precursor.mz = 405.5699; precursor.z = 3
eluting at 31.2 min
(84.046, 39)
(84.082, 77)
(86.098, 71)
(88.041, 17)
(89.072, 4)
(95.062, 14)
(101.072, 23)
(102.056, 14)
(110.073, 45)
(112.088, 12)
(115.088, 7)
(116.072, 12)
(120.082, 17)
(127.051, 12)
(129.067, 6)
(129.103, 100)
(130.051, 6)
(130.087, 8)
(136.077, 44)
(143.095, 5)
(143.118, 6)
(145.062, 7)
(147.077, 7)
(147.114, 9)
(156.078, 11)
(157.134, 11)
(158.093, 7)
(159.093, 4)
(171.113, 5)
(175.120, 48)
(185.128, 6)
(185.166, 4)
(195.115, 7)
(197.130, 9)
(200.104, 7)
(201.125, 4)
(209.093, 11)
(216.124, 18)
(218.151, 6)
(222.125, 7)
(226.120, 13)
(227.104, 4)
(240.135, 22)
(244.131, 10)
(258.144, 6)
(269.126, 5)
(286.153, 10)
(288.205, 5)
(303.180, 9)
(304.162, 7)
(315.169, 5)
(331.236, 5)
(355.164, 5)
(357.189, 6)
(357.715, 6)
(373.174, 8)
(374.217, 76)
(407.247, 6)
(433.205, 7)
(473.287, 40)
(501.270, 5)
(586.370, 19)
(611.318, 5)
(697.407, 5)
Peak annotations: 84.046 [imm(E-H2O)] | 84.082 [imm(K-NH3)] | 86.098 [imm(L/I)] | 88.041 [a1+] | 101.072 [imm(Q)] | 102.056 [imm(E)] | 112.088 [imm(R-NH3)] | 158.093 [y1-NH3+] | 175.120 [y1+] | 226.120 [b2-H2O+] | 227.104 [b2-NH3+] | 244.131 [b2+] | 286.153 [y2-NH3+] | 303.180 [y2+] | 315.169 [b5++] | 355.164 [b3-H2O+] | 357.189 [y3-NH3+] | 357.715 [y6++] | 373.174 [b3+] | 374.217 [y3+] | 473.287 [y4+] | 501.270 [b4+] | 586.370 [y5+] | 611.318 [b5-H2O+] | 697.407 [y6-NH3+]
Peptide: DKEKQLVAQR - high
Molecular formula: C51H91N17O17 | Matched intensity: 52% | Bonds covered: 8 of 9 | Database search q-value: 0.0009 | Observed mass: 1213.688 Da | Residues whose order the peaks leave open: D1-K2

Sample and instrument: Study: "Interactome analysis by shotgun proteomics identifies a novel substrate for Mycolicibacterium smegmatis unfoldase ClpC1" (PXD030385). Sample: Mycolicibacterium smegmatis MC2 155. Conditions of this sample: strain: MC2155; treatment: anti-FLAG co-immunoprecipitation. Proteins were digested with trypsin. The mass spectrometer was Q Exactive.